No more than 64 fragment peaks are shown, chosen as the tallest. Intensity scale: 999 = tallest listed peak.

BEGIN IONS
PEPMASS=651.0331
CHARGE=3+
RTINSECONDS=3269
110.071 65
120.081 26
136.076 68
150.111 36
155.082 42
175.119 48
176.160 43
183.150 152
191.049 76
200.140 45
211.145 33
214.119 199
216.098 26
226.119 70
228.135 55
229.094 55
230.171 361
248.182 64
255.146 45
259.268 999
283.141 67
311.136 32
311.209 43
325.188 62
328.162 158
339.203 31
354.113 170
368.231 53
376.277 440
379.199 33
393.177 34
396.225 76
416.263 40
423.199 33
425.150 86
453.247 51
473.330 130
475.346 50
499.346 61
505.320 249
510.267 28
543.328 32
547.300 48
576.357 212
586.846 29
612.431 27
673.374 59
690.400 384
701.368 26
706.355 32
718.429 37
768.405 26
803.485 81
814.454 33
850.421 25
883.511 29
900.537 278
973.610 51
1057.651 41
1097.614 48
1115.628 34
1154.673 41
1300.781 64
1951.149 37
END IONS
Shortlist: {"VNNIGPGAINTPINAEK[TMT6plex]": "confident"}
Modifications: a TMT 6/10/11-plex tag on K17; Chemical formula: C82[13C]4H144N23[15N]O27; Calculated mass: 1950.0737 Da; Bond coverage: 9 of 16; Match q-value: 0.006; Source protein: Glucose 1-dehydrogenase (gdh, P12310); Species: Bacillus subtilis; Precursor neutral mass: 1950.077 Da
Matched peaks:
y1 376.28
y4 690.40
tag ion 230.17
y6 900.54
y2 505.32
y3 576.36
b2 214.12
b3 328.16
y5 803.49
internal-PINA 396.23
internal-PGA 226.12
internal-GPGA 283.14
internal-PIN 325.19
y4-NH3 673.37
internal-PGAIN 453.25
y8-H2O 1097.61
y8 1115.63
b8-NH3 706.36
b3-NH3 311.14
internal-PGAI 339.20
y6-NH3 883.51

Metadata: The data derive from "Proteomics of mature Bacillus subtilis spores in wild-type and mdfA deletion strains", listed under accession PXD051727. Sample origin: Bacillus subtilis PY79. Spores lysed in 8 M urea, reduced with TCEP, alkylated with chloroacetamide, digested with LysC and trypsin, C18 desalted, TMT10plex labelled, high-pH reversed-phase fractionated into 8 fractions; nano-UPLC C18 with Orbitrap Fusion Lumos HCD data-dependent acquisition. Experimental condition: strain: PY79; material: mature spores; extract: high pH reversed-phase peptide fraction; fraction: 3. The proteins had been digested by trypsin.